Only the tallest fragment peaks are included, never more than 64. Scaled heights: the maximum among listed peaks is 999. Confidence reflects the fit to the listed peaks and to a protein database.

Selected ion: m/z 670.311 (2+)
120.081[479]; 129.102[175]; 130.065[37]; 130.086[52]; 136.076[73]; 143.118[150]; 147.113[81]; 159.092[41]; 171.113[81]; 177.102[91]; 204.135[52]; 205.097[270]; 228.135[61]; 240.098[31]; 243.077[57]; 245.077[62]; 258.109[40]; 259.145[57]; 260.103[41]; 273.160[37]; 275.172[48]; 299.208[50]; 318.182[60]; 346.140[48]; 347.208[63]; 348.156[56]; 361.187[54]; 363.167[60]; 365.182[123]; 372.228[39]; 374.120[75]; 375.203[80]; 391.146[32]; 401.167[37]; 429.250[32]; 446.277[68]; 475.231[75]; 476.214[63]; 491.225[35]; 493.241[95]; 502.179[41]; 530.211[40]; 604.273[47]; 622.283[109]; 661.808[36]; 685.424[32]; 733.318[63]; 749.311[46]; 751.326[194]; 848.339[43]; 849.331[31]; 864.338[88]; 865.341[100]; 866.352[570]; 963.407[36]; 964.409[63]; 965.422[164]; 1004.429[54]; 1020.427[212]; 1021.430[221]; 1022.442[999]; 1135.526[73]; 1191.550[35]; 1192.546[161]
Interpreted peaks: imm(F) (120.081), y1-H2O (129.102), y1-NH3 (130.086), internal GI-CO (143.118), y1 (147.113), imm(W) (159.092), internal GI (171.113), a2 (177.102), b2 (205.097), internal GIG (228.135), internal EQ-H2O (240.098), internal DE (245.077), internal EQ (258.109), b3 (318.182), a4 (347.208), y2-NH3 (348.156), y2 (365.182), internal DEE (374.120), b4 (375.203), internal GVDE (401.167), y3-H2O (475.231), y3-NH3 (476.214), y3 (493.241), internal DEEQ (502.179), y4-H2O (604.273), y4 (622.283), y5-H2O (733.318), y5 (751.326), y6-H2O (848.339), y6-NH3 (849.331), y6 (866.352), y7 (965.422), y8-H2O (1004.429), y8 (1022.442), y9 (1135.526), y10 (1192.546)
Ranked matches: {"FGIGVDEEQW(+31.99)K": "90%"}
Formula: C60H86N14O21
Cleavages seen: 10 of 10
Protein match: Hypothetical lipoprotein (Fjoh_5006, A5F9W8)
Protein positions: 121-131
Organism: Flavobacterium johnsoniae

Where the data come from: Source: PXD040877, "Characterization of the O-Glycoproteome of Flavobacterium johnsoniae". This one is from Flavobacterium johnsoniae UW101. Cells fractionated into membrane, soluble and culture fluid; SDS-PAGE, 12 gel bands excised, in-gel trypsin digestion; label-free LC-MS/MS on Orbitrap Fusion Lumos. The sample: strain: UW101; extract: SDS-PAGE gel bands, trypsin digest. Digestion protease: trypsin. Acquisition was done on Orbitrap Fusion Lumos.